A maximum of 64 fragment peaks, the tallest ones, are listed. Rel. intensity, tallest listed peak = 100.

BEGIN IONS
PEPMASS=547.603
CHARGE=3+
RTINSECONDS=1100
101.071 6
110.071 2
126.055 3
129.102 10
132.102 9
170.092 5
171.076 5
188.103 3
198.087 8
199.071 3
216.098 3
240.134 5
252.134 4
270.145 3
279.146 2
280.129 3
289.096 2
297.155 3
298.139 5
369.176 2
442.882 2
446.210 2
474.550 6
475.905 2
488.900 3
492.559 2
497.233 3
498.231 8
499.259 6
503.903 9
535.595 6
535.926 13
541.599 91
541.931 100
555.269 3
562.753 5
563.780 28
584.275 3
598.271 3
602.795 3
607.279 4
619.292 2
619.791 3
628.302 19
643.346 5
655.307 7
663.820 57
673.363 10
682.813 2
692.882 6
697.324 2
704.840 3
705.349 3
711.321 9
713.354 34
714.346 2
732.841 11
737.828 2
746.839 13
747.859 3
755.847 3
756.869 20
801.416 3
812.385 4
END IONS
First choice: QSVAEERAGRHC(cam)GAL
Confidence: 99%
Formula: C65H109N25O23S
Calculated monoisotopic mass: 1639.7849 Da
Bonds covered: 8 of 14
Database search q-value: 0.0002
Species: Homo sapiens
Neutral mass: 1639.787 Da
Explained peaks:
mz,ion
132.102,y1 +L
713.354,y6
499.259,y9^2+ +RAG
563.780,y10^2+ +E
628.302,y11^2+ +E
663.820,y12^2+ +A
442.882,y12^3+
475.905,y13^3+ +V
756.869,y14^2+ +S
216.098,b2 +QS
555.269,y10-NH3^2+
619.292,y11-H2O^2+
619.791,y11-NH3^2+
655.307,y12-NH3^2+
704.840,y13-NH3^2+
747.859,y14-H2O^2+
198.087,b2-H2O
199.071,b2-NH3
297.155,b3-H2O
298.139,b3-NH3
369.176,b4-NH3
497.233,b5-H2O
602.795,b11-NH3^2+
682.813,b12-NH3^2+
711.321,b13-NH3^2+
746.839,b14-NH3^2+
101.071,a1
188.103,a2
541.599,precursor-H2O^3+
541.931,precursor-NH3^3+
289.096,int. C(cam)GA
110.071,immonium H

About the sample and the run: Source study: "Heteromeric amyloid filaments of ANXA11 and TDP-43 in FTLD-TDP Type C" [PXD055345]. The sample was sourced from Homo sapiens. Conditions of this sample: material: prefrontal cortex, sarkosyl-insoluble filament extract; clinical group: FTLD-TDP type C; extract: sarkosyl-insoluble, chymotrypsin digest; fraction: 1. Proteolytic enzyme: chymotrypsin. Acquisition: HCD on Q Exactive Plus.